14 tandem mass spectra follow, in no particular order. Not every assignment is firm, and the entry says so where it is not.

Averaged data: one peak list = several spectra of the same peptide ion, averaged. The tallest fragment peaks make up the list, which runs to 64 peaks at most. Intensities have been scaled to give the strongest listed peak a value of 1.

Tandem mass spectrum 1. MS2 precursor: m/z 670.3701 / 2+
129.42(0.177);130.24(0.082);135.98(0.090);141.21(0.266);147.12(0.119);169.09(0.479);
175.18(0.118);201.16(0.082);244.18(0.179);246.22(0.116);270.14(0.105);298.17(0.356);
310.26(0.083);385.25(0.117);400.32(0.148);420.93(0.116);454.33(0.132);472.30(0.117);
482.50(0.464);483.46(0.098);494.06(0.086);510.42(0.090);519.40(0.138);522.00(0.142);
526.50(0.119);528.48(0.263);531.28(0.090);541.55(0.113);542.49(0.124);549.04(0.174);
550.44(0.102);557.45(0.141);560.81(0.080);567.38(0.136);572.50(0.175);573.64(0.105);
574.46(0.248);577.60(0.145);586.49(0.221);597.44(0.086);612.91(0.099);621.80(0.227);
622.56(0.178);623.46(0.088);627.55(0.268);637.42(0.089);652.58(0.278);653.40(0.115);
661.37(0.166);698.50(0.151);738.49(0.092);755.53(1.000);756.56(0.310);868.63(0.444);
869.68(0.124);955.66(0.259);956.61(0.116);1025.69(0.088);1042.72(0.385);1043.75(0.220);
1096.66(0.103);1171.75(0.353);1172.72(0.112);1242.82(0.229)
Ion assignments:
147.12  y1+ +K
244.18  y2+ +P
400.32  y3+ +R
528.48  y4+ +Q
627.55  y5+ +V
698.50  y6+ +A
755.53  y7+ +G
868.63  y8+ +L
955.66  y9+ +S
1042.72  y10+ +S
522.00  y10++
1171.75  y11+ +E
586.49  y11++
1242.82  y12+ +A
169.09  b2+ +PA
298.17  b3+ +E
385.25  b4+ +S
472.30  b5+ +S
1096.66  b11+
549.04  b11++
510.42  y4-H2O+
738.49  y7-NH3+
1025.69  y10-NH3+
454.33  b5-H2O+
567.38  b6-H2O+
141.21  a2+
270.14  a3+
661.37  precursor-H2O++
756.56  y7+ isotope
869.68  y8+ isotope
956.61  y9+ isotope
1043.75  y10+ isotope
1172.72  y11+ isotope
Putative IDs: {"PAESSLGAVQRPK": "99%"}
Modifications: none

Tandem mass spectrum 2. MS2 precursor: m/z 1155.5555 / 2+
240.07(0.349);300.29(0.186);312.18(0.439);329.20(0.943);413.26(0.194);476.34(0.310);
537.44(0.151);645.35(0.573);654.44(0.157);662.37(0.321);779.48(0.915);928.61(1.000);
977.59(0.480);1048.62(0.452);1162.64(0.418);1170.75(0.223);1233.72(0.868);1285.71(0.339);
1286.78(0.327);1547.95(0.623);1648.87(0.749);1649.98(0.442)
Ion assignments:
779.48  y7+
977.59  y9+ +VV
1048.62  y10+ +A
1162.64  y11+ +N
1233.72  y12+ +A
1547.95  y15+ +NAE
1648.87  y16+ +T
329.20  b3+ +QEA
476.34  b4+ +F
662.37  b5+ +W
240.07  b2-H2O+
312.18  b3-NH3+
645.35  b5-NH3+
1649.98  y16+ isotope
Putative IDs: {"QEAFWTNAEANAVVVEADAFK": "90%"}
Modifications: none

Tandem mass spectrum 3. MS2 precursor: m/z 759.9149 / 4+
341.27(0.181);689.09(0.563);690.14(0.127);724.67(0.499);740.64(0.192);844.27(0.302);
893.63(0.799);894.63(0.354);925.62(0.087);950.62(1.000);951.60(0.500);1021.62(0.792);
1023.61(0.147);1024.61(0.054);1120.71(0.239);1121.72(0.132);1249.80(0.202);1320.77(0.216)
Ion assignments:
893.63  y8+
950.62  y9+ +G
1021.62  y10+ +A
1120.71  y11+ +V
1249.80  y12+ +E
1320.77  y13+ +A
341.27  b3+ +LVQ
951.60  y9+ isotope
1121.72  y11+ isotope
Putative IDs: {"LVQPPLSSFNAHALGALAEVAGPGLNSHIR": "90%"}
Modifications: none

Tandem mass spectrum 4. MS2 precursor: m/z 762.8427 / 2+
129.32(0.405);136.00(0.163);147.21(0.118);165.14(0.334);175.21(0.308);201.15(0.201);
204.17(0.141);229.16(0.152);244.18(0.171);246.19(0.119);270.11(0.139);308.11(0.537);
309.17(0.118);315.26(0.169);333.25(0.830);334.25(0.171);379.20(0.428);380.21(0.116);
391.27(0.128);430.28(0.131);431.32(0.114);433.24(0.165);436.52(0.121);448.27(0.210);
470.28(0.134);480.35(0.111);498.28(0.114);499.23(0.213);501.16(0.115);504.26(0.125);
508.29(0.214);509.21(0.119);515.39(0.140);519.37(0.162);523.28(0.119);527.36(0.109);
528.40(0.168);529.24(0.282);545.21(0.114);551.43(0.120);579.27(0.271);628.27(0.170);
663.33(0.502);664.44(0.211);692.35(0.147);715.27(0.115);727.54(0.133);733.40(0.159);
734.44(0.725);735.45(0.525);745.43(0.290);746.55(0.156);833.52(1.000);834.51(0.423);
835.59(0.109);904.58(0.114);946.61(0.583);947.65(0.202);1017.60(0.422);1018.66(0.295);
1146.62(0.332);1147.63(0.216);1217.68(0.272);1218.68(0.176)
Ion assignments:
175.21  y1+ +R
333.25  y3+ +GT
448.27  y4+ +N[Deamidated]
519.37  y5+ +A
663.33  y7+ +GS
734.44  y8+ +A
833.52  y9+ +V
946.61  y10+ +I
1017.60  y11+ +A
1146.62  y12+ +E
1217.68  y13+ +A
308.11  b2+ +M[Oxidation]C[Carbamidomethyl]
379.20  b3+ +A
508.29  b4+ +E
579.27  b5+ +A
692.35  b6+ +I
315.26  y3-H2O+
430.28  y4-H2O+
380.21  b3+ isotope
664.44  y7+ isotope
834.51  y9+ isotope
947.65  y10+ isotope
1018.66  y11+ isotope
1147.63  y12+ isotope
1218.68  y13+ isotope
Putative IDs: {"M[Oxidation]C[Carbamidomethyl]AEAIVAGSAN[Deamidated]GTR": "99%"}
Modifications: oxidation on M1, carbamidomethylation on C2 and deamidation on N12

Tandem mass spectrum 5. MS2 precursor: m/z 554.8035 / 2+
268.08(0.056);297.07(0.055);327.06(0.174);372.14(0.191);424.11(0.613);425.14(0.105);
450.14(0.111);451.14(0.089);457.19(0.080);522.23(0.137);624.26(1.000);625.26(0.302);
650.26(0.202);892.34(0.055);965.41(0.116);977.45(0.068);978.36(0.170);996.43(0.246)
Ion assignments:
424.11  y3+ +NYK
624.26  y5+ +SI
372.14  b4+
977.45  y9-H2O+
978.36  y9-NH3+
297.07  b3-H2O+
457.19  a5+
425.14  y3+ isotope
625.26  y5+ isotope
Putative IDs: {"LSNGISINYK": "90%"}
Modifications: none

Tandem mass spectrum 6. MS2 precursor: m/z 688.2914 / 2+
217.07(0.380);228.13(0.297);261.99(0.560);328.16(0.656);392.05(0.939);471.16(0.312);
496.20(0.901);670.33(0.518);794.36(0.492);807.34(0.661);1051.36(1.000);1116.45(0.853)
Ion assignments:
496.20  y4+
Putative IDs: {"LM[Oxidation]DEFVESDM[Oxidation]K": "60%"}

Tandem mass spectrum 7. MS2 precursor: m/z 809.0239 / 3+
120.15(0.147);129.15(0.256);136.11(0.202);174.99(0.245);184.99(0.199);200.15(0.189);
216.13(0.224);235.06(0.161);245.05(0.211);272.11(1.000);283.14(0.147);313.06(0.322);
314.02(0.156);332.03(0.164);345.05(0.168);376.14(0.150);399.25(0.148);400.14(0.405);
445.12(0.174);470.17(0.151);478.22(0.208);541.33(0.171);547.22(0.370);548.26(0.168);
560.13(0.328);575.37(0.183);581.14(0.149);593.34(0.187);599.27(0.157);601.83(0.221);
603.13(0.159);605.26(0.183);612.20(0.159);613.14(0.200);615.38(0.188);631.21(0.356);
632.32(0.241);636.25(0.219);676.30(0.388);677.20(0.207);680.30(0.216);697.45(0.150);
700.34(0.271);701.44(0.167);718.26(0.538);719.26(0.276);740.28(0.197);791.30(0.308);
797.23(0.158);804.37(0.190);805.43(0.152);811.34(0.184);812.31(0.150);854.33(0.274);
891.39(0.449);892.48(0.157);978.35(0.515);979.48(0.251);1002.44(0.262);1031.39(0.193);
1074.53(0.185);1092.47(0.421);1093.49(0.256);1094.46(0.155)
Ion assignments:
174.99  y1+ +R
272.11  y2+ +P
400.14  y3+ +Q
547.22  y4+ +F
676.30  y5+ +E
804.37  y6+ +Q
891.39  y7+ +S
978.35  y8+ +S
1092.47  y9+ +N
854.33  y15++
184.99  b2+ +PS
332.03  b3+ +M[Oxidation]
445.12  b4+ +L
560.13  b5+ +D
631.21  b6+ +A
718.26  b7+ +S
1031.39  b10+ +PSQ[Deamidated]
811.34  b16++
603.13  b12++ or a6+
120.15  F immonium
548.26  y4+ isotope
677.20  y5+ isotope
719.26  b7+ isotope
892.48  y7+ isotope
979.48  y8+ isotope
1093.49  y9+ isotope
Putative IDs: {"PSM[Oxidation]LDASPSQ[Deamidated]SSQNSSQEFQPR": "85%", "PSM[Oxidation]LDASPSQSSQ[Deamidated]NSSQEFQPR": "10%", "PSM[Oxidation]LDASPSQSSQN[Deamidated]SSQEFQPR": "5%"}
The fragments leave the site open.
Modifications: oxidation on M3 and deamidation on Q10

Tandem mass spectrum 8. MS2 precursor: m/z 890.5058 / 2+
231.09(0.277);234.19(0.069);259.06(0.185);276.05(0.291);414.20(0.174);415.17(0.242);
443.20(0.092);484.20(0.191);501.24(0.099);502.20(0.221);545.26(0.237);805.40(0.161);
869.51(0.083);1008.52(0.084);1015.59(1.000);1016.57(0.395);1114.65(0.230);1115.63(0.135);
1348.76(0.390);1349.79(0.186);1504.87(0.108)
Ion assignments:
545.26  y5+
805.40  y7+ +FL
1015.59  y9+ +PL
1114.65  y10+ +V
1348.76  y12+ +SF
1504.87  y14+ +GV
414.20  b4-H2O+
415.17  b4-NH3+
501.24  b5-H2O+
502.20  b5-NH3+
259.06  b2-NH3+ or y2-NH3+
276.05  b2+ or y2+
1016.57  y9+ isotope
1115.63  y10+ isotope
1349.79  y12+ isotope
Putative IDs: {"QFGVSFVPLFLGLVEK": "90%"}
Modifications: none

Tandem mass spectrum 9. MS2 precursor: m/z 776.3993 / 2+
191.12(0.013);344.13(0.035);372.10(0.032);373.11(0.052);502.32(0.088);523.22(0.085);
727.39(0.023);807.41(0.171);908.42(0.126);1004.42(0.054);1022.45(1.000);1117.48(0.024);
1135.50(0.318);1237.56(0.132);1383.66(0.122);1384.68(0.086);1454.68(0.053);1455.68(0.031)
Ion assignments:
523.22  y4+
807.41  y8+
908.42  y9+ +T
1022.45  y11+ +GG
1135.50  y12+ +L
1383.66  y14+ +FT
1454.68  y15+ +A
1004.42  y11-H2O+
1117.48  y12-H2O+
727.39  b8-H2O+
502.32  a5+
1384.68  y14+ isotope
1455.68  y15+ isotope
Putative IDs: {"PAFTLGGTGGGIAYNR": "90%"}
Modifications: none

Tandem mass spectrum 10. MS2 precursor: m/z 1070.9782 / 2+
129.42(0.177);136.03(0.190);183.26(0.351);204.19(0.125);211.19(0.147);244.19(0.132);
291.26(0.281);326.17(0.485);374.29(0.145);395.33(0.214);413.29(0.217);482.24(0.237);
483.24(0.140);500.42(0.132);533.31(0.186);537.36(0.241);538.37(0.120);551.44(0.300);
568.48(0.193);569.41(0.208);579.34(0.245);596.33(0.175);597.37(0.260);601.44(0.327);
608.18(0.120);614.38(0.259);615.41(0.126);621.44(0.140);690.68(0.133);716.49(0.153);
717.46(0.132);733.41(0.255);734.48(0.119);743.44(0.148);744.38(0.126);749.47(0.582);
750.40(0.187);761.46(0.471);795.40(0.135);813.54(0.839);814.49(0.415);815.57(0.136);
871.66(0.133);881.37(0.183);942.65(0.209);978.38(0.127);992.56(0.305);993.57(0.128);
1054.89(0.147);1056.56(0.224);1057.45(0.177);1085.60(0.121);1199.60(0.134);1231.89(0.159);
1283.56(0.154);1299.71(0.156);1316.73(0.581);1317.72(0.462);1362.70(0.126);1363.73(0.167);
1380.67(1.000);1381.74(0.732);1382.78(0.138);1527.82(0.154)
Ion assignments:
204.19  y2+ +GK
291.26  y3+ +S
601.44  y5+ +YM[Oxidation]
716.49  y6+ +D
813.54  y7+ +P
1056.56  y9+ +NE
1283.56  y11+ +NL
1380.67  y12+ +P
1527.82  y13+ +F
211.19  b2+ +PL
326.17  b3+ +D
413.29  b4+ +S
500.42  b5+ +S
614.38  b6+ +N
761.46  b7+ +F
1085.60  b10+ +PNL
1199.60  b11+ +N
795.40  y7-H2O+
1362.70  y12-H2O+
1363.73  y12-NH3+
395.33  b4-H2O+
482.24  b5-H2O+
596.33  b6-H2O+
597.37  b6-NH3+
743.44  b7-H2O+
183.26  a2+
733.41  a7+
136.03  Y immonium
615.41  b6+ isotope
814.49  y7+ isotope
1057.45  y9+ isotope
1381.74  y12+ isotope
Putative IDs: {"PLDSSNFPNLNEPDYM[Oxidation]SGK": "99%"}
Modifications: oxidation on M16

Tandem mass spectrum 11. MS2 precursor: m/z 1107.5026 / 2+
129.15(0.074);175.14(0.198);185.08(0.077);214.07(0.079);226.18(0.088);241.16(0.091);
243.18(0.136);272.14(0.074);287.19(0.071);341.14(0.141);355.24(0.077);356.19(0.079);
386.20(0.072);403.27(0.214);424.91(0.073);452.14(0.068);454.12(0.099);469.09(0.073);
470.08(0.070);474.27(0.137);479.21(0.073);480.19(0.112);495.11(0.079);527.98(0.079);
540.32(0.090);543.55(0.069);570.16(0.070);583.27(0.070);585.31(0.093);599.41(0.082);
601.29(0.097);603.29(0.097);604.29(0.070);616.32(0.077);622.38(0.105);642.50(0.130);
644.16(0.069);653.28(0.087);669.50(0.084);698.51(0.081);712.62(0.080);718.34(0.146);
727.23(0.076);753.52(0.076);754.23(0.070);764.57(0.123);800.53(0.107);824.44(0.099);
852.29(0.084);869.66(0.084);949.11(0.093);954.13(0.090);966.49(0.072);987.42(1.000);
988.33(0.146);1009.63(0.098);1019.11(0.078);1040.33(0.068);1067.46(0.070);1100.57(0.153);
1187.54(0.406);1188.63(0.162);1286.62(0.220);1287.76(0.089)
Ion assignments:
175.14  y1+ +R
403.27  y3+ +PM
474.27  y4+ +A
603.29  y5+ +E
718.34  y6+ +D
987.42  y9+ +PGD
1100.57  y10+ +L
1187.54  y11+ +S
1286.62  y12+ +V
243.18  b2+ +LE
601.29  b5+ +END
800.53  b8+ +GAA
386.20  y3-NH3+
226.18  b2-NH3+
469.09  b4-NH3+
583.27  b5-H2O+
585.31  y5-H2O+ or y11-H2O++
988.33  y9+ isotope
1188.63  y11+ isotope
1287.76  y12+ isotope
Putative IDs: {"LEENDGAAQVSLPGDDEAPMR": "99%"}
Modifications: none

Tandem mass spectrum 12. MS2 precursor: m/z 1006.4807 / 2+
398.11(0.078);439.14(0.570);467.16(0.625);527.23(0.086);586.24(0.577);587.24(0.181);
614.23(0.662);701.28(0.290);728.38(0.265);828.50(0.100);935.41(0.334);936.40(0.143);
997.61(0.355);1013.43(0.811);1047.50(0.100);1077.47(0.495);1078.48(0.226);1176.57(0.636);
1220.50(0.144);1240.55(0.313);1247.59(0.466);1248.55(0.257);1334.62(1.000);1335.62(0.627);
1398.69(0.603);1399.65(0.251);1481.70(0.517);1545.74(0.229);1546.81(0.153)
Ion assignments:
1077.47  y10+
1240.55  y11+ +Y
1398.69  y13+ +SA
1545.74  y14+ +F
467.16  b4+
614.23  b5+ +F
701.28  b6+ +S
935.41  b8+ +AY
1220.50  b11+ +GEV
439.14  a4+
586.24  a5+
997.61  precursor-H2O++
936.40  b8+ isotope
1078.48  y10+ isotope
1399.65  y13+ isotope
1546.81  y14+ isotope
Putative IDs: {"LSEHFSAYGEVTQAAVM[Oxidation]R": "90%"}
Modifications: oxidation on M17

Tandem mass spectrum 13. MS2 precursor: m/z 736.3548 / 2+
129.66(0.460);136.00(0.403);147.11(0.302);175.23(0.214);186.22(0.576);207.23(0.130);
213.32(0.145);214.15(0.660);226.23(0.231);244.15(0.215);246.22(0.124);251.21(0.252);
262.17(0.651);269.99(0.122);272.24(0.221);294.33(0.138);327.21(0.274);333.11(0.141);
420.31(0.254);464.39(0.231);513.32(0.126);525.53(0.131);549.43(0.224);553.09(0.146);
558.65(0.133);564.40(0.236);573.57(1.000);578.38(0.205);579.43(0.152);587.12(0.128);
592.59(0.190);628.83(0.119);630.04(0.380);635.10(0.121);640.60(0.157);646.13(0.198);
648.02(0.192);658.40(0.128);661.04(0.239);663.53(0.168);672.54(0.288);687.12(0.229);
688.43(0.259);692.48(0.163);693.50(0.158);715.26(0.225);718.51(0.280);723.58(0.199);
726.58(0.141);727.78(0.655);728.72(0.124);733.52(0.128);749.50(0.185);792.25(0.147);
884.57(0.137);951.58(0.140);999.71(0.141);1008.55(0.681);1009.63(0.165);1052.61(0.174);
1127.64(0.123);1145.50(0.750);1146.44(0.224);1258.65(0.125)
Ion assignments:
147.11  y1+ +K
262.17  y2+ +N[Deamidated]
333.11  y3+ +A
420.31  y4+ +S
549.43  y5+ +E
749.50  y7+ +SI
951.58  y9+ +SD
1008.55  y10+ +G
1145.50  y11+ +H
573.57  y11++
1258.65  y12+ +I
630.04  y12++
214.15  b2+ +NV
327.21  b3+ +I
464.39  b4+ +H
1052.61  b10+
663.53  b13++ +SAN[Deamidated]
244.15  y2-H2O+
186.22  a2+
727.78  precursor-H2O++
1009.63  y10+ isotope
1146.44  y11+ isotope
Putative IDs: {"NVIHGSDSIESAN[Deamidated]K": "99%"}
Modifications: deamidation on N13

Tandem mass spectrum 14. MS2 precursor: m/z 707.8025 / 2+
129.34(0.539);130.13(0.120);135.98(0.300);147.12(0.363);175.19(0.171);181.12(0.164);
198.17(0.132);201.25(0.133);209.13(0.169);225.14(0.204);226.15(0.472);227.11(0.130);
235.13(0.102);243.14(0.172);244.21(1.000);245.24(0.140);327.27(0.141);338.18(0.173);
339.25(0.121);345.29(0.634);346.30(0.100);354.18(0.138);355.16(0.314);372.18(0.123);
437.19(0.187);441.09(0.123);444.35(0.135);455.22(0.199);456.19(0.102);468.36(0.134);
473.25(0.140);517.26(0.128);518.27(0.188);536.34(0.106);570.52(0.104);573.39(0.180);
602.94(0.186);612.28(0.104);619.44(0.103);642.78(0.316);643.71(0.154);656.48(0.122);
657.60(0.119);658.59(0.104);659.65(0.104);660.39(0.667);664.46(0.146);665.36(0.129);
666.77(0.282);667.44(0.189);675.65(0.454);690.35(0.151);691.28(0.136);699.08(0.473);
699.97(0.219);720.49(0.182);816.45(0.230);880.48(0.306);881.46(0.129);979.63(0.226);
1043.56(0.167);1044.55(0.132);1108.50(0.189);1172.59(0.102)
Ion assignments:
147.12  y1+ +K
244.21  y2+ +P
345.29  y3+ +T
444.35  y4+ +V
573.39  y5+ +E
720.49  y6+ +M[Oxidation]
880.48  y7+ +C[Carbamidomethyl]
1043.56  y8+ +Y
1172.59  y9+ +E
243.14  b2+ +QN
372.18  b3+ +E
327.27  y3-H2O+
225.14  b2-H2O+
354.18  b3-H2O+
355.16  b3-NH3+
517.26  b4-H2O+
518.27  b4-NH3+
226.15  b2-NH3+ or y2-H2O+
699.08  precursor-H2O++
881.46  y7+ isotope
1044.55  y8+ isotope
Putative IDs: {"QNEYC[Carbamidomethyl]M[Oxidation]EVTPK": "99%"}
Modifications: carbamidomethylation on C5 and oxidation on M6

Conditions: The sample comes from Zea mays. The fragmentation method was HCD. MS2 resolution: low (0.5 m/z tolerance).